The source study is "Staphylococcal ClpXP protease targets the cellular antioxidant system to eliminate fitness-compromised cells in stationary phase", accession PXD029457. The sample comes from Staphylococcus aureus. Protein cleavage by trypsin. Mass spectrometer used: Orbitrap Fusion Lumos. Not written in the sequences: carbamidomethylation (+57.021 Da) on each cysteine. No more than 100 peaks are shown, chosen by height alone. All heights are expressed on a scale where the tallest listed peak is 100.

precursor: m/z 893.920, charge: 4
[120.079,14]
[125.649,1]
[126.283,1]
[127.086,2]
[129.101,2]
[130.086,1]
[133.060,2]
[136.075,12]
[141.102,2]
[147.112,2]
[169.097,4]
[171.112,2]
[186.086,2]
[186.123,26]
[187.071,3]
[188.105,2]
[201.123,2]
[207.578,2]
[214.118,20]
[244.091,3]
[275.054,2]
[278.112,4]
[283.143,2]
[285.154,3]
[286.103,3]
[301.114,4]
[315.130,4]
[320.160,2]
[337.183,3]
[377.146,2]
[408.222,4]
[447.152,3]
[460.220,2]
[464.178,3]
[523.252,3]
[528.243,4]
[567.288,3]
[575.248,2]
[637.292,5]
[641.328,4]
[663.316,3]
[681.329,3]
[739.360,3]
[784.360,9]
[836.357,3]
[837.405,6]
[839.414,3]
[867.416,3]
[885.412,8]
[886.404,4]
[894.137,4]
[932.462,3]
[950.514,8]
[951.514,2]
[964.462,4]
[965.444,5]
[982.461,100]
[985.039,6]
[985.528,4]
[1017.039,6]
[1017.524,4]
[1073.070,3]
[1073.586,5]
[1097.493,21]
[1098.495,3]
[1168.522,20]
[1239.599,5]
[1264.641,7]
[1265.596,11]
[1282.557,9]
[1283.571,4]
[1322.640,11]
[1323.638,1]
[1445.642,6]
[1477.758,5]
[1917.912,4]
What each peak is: 147.112 -> y1 | 337.183 -> y2 | 169.097 -> y2^2 | 408.222 -> y3 | 523.252 -> y4 | 637.292 -> y5 | 784.360 -> y6 | 885.412 -> y7 | 982.461 -> y8 | 1097.493 -> y9 | 1168.522 -> y10 | 1282.557 -> y11 | 1445.642 -> y12 | 214.118 -> b2 | 285.154 -> b3 | 528.243 -> b5 | 641.328 -> b6 | 1264.641 -> b13 | 1477.758 -> b15 | 739.360 -> b15^2 | 839.414 -> b17^2 | 129.101 -> y1-H2O | 130.086 -> y1-NH3 | 320.160 -> y2-NH3 | 867.416 -> y7-H2O | 964.462 -> y8-H2O | 965.444 -> y8-NH3 | 681.329 -> b7-NH3 | 186.123 -> a2 | 171.112 -> int. VA | 186.086 -> int. NA | 187.071 -> int. AD | 201.123 -> int. LS | 244.091 -> int. DQ | 278.112 -> int. YN | 301.114 -> int. NAD | 315.130 -> int. ADQ | 377.146 -> int. FND | 460.220 -> int. PTFN | 464.178 -> int. YNAD | 575.248 -> int. PTFND | 120.079 -> immonium F | 136.075 -> immonium Y | 1098.495 -> y9 13C | 1283.571 -> y11 13C
Ranked matches:
1. NVADQIGATTHVGNVLSSDTFYNADPTFNDAW[Trp->Kynurenin]K 90%
PTMs: oxidation to kynurenine on W32; Calculated monoisotopic mass: 3571.6492 Da; Bond coverage: 19 of 32; Protein: Purine nucleoside phosphorylase DeoD-type (deoD, A0AAX2YWX1); Protein positions: 142-174; Taxon: Staphylococcus aureus; Stretches of unproven order: N1-V2, D4-Q5, G7-G13, N14-V15, L16-S17, S18-F21